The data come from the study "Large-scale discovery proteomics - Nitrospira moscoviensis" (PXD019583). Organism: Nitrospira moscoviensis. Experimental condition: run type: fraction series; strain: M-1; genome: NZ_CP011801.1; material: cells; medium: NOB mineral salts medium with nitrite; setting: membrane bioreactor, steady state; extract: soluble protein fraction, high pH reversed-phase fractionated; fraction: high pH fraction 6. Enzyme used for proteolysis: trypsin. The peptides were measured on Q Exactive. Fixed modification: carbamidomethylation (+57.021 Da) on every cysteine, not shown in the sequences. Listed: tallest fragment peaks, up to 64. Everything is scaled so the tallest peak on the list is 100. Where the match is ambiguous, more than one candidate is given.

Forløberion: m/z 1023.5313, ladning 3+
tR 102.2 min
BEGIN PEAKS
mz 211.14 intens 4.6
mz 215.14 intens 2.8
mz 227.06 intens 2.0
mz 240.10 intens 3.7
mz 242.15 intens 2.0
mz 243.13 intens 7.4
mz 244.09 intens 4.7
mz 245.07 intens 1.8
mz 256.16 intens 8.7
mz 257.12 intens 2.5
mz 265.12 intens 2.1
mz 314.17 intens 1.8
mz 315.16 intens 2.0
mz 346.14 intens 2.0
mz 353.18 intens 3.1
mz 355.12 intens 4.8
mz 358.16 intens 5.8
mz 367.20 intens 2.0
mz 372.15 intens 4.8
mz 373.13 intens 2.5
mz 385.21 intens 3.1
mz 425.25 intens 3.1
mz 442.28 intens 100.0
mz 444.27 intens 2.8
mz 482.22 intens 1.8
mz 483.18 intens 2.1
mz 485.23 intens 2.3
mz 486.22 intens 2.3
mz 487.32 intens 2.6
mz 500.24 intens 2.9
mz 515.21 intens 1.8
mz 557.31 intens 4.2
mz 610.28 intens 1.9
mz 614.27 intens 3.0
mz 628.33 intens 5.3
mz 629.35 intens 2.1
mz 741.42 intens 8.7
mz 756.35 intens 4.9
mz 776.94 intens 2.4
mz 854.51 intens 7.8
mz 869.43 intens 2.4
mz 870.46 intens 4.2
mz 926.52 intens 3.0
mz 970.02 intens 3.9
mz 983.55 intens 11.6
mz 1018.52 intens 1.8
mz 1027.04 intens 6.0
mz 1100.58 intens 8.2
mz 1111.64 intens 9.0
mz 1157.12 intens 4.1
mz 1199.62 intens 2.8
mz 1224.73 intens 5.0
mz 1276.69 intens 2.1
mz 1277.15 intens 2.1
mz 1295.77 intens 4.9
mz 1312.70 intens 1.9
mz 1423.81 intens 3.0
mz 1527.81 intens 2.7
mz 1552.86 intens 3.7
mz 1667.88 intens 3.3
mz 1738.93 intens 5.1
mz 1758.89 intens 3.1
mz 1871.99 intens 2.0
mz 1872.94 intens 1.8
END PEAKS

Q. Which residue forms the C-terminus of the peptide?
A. Arginine, written R.

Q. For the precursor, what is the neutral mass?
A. Using (m/z − 1.00728) × 3, the mass is 3067.572 Da.

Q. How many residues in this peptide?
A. Length: 28 residues.

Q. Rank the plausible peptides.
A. {"AALEDQQLFNSLADEQALKELLADPAVR": "confident, 99%"}

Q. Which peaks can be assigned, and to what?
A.
mz,ion
442.28,y(4)
983.55,y(9)
1111.64,y(10)
256.16,b(3)
741.42,y(7)
1100.58,y(20)^2+
854.51,y(8)
243.13,int. LE
1027.04,y(19)^2+
358.16,int. LED
628.33,y(6)
1738.93,y(16)
1224.73,y(11)
756.35,b(7)
1295.77,y(12)
355.12,int. EDQ-H2O
372.15,int. DQQ
244.09,int. DQ
1157.12,y(21)^2+
970.02,y(18)^2+
1552.86,y(14)
1667.88,y(15)
385.21,b(4)
425.25,y(4)-NH3
1423.81,y(13)
500.24,b(5)
215.14,int. LE-CO
373.13,int. EDQ
257.12,int. QQ
776.94,y(14)^2+
869.43,b(8)
485.23,int. DQQL
486.22,int. LEDQ
367.20,b(4)-H2O
227.06,int. ED-H2O
242.15,int. QL
315.16,int. NSL
610.28,b(6)-H2O
1018.52,y(19)-NH3^2+
245.07,int. ED
314.17,int. ALE
482.22,b(5)-H2O

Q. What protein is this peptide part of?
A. Uncharacterized protein (NITMOv2_1058, A0A0K2G9F8), residues 29 to 56.

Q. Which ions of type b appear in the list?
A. b3, b4, b5, b7 and b8.

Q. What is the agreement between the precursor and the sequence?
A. We calculate m/z 1023.5348, so the error is -3.4 ppm.

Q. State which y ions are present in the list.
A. y4, y6, y7, y8, y9, y10, y11, y12, y13, y14, y15, y16, y18, y19, y20 and y21.